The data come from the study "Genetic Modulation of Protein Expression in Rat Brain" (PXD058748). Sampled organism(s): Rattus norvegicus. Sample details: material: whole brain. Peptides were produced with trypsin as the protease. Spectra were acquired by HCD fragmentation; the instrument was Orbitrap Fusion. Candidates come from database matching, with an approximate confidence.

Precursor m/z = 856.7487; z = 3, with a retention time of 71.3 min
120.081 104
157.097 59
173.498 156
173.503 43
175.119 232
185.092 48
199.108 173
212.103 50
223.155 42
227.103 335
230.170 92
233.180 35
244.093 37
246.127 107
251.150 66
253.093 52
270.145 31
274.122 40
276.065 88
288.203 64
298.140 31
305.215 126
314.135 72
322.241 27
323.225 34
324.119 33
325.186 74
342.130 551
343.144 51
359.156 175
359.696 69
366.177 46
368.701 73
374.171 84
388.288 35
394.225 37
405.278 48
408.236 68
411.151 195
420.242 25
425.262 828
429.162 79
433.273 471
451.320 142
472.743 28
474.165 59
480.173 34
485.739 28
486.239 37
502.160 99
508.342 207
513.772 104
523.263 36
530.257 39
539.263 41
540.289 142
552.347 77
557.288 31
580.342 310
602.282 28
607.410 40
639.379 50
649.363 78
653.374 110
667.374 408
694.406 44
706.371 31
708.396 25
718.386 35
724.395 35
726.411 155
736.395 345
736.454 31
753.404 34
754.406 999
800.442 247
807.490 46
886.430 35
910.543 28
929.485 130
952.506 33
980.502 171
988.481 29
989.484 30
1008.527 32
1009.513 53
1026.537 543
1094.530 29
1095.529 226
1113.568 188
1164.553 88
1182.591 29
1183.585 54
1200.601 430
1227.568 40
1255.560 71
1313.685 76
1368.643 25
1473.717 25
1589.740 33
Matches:
1. (tmtpro)-QFSSPEDC(cam)LSSPEFLDHIR (prob. 99%)
Modified residues: a TMTpro tag on the N-terminus and carbamidomethylation on C8
Calculated mass: 2567.2287 Da
Share of listed intensity explained: 79%
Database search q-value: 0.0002
Source protein: Neuroglobin (Ngb, Q99JA8)
Position in protein: 48-66
Species: Rattus norvegicus
Observed mass: 2567.224 Da
Residues the ladder does not order: P5-E6
Marked peaks: 754.406 b4 | 425.262 y3 | 342.130 internal PED | 1026.537 y8 | 433.273 b1 | 1200.601 y10 | 667.374 b3 | 736.395 b4-H2O | 227.103 internal PE | 580.342 b2 | 800.442 y6 | 175.119 y1 | 1095.529 b7 | 1113.568 y9 | 199.108 internal PE-CO | 980.502 b6 | 726.411 a4 | 540.289 y4 | 929.485 y7 | 305.215 cleaved tag | 653.374 y5 | 246.127 internal C(cam)L-CO | 120.081 F immonium | 513.772 y8++ | 502.160 internal PEDC(cam) | 276.065 internal DC(cam) | 374.171 internal PEF | 429.162 internal SPED | 649.363 b3-H2O | 552.347 a2 | 1313.685 y11 | 314.135 internal SPE | 1255.560 b8 | 408.236 y3-NH3 | 251.150 internal HI | 288.203 y2 | 157.097 internal SP-CO | 1183.585 y10-NH3 | 1009.513 y8-NH3 | 253.093 internal DH | 639.379 a3 | 405.278 a1 | 185.092 internal SP | 366.177 internal LDH | 223.155 internal HI-CO | 1227.568 a8 | 274.122 internal C(cam)L | 523.263 y4-NH3 | 324.119 internal PED-H2O | 952.506 a6 | 1008.527 y8-H2O | 557.288 y9++ | 1182.591 y10-H2O | 602.282 internal PEFLD | 1368.643 b9 | 1473.717 y12
Probable second peptide in the scan: (tmtpro)-MTDSFTEQADQVTAEVGK(tmtpro), charge 3, m/z 855.77; its peaks: 451.320 y1 | 508.342 y2 | 607.410 y3 | 736.454 y4 | 807.490 y5 | 886.430 b5